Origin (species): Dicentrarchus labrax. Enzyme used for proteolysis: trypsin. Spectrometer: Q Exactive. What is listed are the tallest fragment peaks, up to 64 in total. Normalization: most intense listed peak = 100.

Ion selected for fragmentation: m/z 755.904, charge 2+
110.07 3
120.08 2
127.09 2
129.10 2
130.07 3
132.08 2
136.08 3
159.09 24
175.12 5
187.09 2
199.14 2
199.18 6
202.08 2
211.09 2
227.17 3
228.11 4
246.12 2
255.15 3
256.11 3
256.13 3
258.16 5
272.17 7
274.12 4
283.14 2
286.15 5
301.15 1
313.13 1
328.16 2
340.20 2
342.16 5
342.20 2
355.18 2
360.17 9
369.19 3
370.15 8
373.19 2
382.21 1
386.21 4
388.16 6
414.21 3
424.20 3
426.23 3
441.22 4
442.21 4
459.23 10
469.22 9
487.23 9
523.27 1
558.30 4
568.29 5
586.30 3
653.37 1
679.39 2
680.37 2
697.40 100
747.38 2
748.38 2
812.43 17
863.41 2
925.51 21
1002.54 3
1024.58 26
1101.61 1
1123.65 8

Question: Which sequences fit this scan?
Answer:
#1 GGSWVVIDPTINPR (very high, 99%)

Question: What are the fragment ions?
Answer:
y(1): 175.12
y(2): 272.17
y(3): 386.21
y(6): 697.40
y(7): 812.43
y(8): 925.51
y(9): 1024.58
y(10): 1123.65
b(3): 202.08
b(4): 388.16
b(5): 487.23
b(6): 586.30
y(2)-NH3: 255.15
y(3)-NH3: 369.19
y(6)-H2O: 679.39
y(6)-NH3: 680.37
b(4)-H2O: 370.15
b(5)-H2O: 469.22
b(6)-H2O: 568.29
a(4): 360.17
a(5): 459.23
a(6): 558.30
internal VV: 199.14
internal SW-CO: 246.12
internal SW-H2O: 256.11
internal WV-CO: 258.16
internal SW: 274.12
internal WV: 286.15
internal SWV-H2O: 355.18
internal SWV: 373.19
internal PTIN: 426.23
W immonium: 159.09

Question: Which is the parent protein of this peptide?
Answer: acetyl-CoA carboxylase (acaca, A0A8C4HG19), residues 2172 to 2185.